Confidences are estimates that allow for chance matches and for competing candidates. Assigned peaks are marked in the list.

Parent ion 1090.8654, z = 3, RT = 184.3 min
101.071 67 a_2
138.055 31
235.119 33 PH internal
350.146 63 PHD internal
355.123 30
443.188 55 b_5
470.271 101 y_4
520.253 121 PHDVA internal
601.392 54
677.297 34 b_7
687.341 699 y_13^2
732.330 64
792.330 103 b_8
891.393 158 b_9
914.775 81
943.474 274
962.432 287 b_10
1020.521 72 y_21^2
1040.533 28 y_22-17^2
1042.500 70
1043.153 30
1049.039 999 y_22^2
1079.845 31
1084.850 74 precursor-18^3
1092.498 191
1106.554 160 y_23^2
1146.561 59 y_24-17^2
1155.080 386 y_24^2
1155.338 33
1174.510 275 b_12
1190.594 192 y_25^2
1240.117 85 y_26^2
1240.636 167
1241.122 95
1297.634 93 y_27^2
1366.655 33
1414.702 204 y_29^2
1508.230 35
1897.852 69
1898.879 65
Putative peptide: GAQGEPHDVAPN[Deamidated]GPSAGGLAIPQSSSSSSRPPTR (prob. 0.90)
Mods: deamidation on N12 | Calculated mass: 3269.5661 Da | Explained intensity: 76% | Cleavages seen: 10 of 33 | Protein match: Serine/threonine-protein kinase PAK 4 (PAK4, O96013) | Taxon: Homo sapiens | Measured neutral mass: 3269.574 Da

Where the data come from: Source species: Homo sapiens. Sample conditions: extract: multidrug inhibitor bead kinase enrichment; method: 2 m monolithic silica-C18 column, Q Exactive. Cleaved with trypsin. Spectra were acquired by HCD fragmentation.